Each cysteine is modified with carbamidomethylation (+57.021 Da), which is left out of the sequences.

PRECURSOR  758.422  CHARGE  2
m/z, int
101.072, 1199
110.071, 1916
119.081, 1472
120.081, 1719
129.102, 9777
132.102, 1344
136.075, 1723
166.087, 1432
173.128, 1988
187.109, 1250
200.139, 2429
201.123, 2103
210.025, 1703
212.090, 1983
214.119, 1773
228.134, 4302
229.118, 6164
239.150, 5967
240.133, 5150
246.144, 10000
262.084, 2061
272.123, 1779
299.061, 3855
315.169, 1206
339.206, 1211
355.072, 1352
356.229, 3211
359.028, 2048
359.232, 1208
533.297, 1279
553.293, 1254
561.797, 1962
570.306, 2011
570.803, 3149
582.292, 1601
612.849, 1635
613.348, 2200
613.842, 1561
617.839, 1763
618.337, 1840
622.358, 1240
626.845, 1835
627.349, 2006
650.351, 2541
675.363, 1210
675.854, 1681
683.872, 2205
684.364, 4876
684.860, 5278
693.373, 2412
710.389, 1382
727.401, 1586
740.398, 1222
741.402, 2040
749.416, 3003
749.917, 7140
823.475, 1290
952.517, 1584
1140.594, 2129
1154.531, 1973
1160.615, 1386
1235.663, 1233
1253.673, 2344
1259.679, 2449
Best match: QKVNEKIETSINL, almost certain, 99%
Chemical formula: C65H114N18O23; Calculated monoisotopic mass: 1514.8304 Da; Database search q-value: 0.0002; Protein: Non-selective voltage-gated ion channel VDAC3 (VDAC3, Q9Y277); Location: 196-208; Neutral mass: 1514.829 Da; Residues the ladder does not order: Q1-K2, N4-K6, I7-S10
Fragment ions: 101.072 a1 | 132.102 y1 | 173.128 internal-SI-CO | 201.123 internal-SI | 214.119 internal-VN | 228.134 y2-H2O | 229.118 y2-NH3 | 239.150 b2-H2O | 240.133 b2-NH3 | 246.144 y2 | 339.206 b3-NH3 | 356.229 b3 | 359.232 y3 | 570.306 b10-H2O++ | 570.803 b10-NH3++ | 582.292 b5-NH3 | 626.845 b11-H2O++ | 627.349 b11-NH3++ | 683.872 b12-H2O++ | 684.364 b12-NH3++ | 684.860 b12-NH3++ isotope | 710.389 b6-NH3 | 727.401 b6 | 749.416 prec-H2O++ | 749.917 prec-NH3++ | 823.475 b7-NH3 | 952.517 b8-NH3 | 1140.594 b10-NH3 | 1160.615 y10 | 1253.673 b11-NH3 | 1259.679 y11

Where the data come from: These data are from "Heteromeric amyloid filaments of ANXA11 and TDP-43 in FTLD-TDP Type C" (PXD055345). Derived from Homo sapiens. Recorded for this sample: material: prefrontal cortex, sarkosyl-insoluble filament extract; clinical group: FTLD-TDP type C; extract: sarkosyl-insoluble, chymotrypsin digest; fraction: 2. The peptides result from digestion with chymotrypsin. Mass spectrometer: Q Exactive Plus. Fragmentation method: HCD.